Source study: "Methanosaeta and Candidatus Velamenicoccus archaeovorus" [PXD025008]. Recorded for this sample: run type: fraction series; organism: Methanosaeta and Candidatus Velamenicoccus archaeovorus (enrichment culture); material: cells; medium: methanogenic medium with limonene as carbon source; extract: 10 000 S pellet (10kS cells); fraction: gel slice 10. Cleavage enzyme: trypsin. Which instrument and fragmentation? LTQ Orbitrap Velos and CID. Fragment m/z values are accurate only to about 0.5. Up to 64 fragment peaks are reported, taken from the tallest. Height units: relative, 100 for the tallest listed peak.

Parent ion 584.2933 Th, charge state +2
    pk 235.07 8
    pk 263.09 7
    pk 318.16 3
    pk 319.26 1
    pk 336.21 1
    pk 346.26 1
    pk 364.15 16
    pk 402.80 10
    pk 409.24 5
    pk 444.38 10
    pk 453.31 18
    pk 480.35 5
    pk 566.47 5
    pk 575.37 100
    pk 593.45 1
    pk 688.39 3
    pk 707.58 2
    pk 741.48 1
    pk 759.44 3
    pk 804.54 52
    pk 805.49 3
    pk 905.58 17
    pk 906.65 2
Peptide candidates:
1. DFTPNLASFR | 99%
Molecular formula: C53H78N14O16; Error: +0.0 ppm; Neutral mass: 1166.572 Da
Peak labels:
ion	m/z
a2	235.07
b2	263.09
a3	336.21
b3-H2O	346.26
b3	364.15
y7++	402.80
y3	409.24
y8-H2O++	444.38
y8++	453.31
y4	480.35
y5	593.45
b6	688.39
b7-H2O	741.48
b7	759.44
y7	804.54
y7 isotope	805.49
y8	905.58
y8 isotope	906.65